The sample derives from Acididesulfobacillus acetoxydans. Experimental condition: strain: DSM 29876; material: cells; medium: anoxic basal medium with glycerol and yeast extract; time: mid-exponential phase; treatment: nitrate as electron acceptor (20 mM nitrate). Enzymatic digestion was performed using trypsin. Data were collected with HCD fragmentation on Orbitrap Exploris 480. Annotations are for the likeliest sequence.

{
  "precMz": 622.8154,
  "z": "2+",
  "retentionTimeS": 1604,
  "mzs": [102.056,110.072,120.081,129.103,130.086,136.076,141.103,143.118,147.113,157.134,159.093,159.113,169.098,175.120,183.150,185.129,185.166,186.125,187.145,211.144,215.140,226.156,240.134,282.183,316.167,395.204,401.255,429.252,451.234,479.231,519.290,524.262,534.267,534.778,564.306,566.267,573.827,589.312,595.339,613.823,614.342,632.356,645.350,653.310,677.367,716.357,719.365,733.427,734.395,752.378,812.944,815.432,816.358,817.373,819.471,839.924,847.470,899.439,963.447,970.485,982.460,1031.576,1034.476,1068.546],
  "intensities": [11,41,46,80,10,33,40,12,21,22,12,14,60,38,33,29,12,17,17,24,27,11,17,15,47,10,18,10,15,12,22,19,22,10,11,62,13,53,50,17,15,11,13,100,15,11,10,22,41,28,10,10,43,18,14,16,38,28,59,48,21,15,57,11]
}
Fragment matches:
- imm F, 120.08
- imm Y, 136.08
- y1, 175.12
- a2, 183.15
- b2, 211.14
- b3, 282.18
- PAF internal, 316.17
- a4, 401.26
- b4, 429.25
- PAFY internal, 479.23
- y9²⁺, 566.27
- y5-CH4SO, 589.31
- y5, 653.31
- y6-CH4SO, 752.38
- y6, 816.36
- y7-CH4SO, 899.44
- y7, 963.45
- y8-CH4SO, 970.49
- y8, 1034.48
Shortlist:
#1 LPAFYPM[Oxidation]AYR: 99%
Molecular formula: C60H85N13O14S
Matched intensity: 45%
Bonds covered: 6 of 9
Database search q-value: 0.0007
Protein match: Flagellar protein YcgR (DEACI_0252, A0A8S0X712)
Measured neutral mass: 1243.616 Da